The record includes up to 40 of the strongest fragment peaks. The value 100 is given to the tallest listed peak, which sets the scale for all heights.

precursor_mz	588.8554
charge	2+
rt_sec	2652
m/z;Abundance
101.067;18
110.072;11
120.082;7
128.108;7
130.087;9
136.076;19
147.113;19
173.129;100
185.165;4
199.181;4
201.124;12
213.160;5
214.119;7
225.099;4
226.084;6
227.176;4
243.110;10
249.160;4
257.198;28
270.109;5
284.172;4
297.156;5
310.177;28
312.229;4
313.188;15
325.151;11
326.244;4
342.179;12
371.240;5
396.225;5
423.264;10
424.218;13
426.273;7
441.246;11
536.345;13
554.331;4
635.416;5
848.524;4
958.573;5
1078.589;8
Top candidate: TVQNVVIIYK
Confidence: 0.99
Modifications: none
Precursor error: +4.1 ppm
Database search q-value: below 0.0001
From protein: Methionine--tRNA ligase (metG, A0A0B7GWC0)
Order not fixed by the main ion series: T1-V2, N4-V5
What each peak is: y1-NH3 at 130.087; imm Y at 136.076; y1 at 147.113; a2 at 173.129; internal-VI-CO at 185.165; internal-II-CO at 199.181; b2 at 201.124; internal-VI at 213.160; internal-NV at 214.119; internal-II at 227.176; internal-QN at 243.110; y2 at 310.177; internal-VVI at 312.229; internal-NVV at 313.188; internal-VII at 326.244; internal-VQN at 342.179; y3 at 423.264; internal-NVVI at 426.273; internal-VQNV at 441.246; y4 at 536.345; y5 at 635.416; y7 at 848.524

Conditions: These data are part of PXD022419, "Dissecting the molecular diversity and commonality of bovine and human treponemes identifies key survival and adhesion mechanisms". Conditions of this sample: material: cell pellet. The digesting enzyme was trypsin. Which instrument? Q Exactive.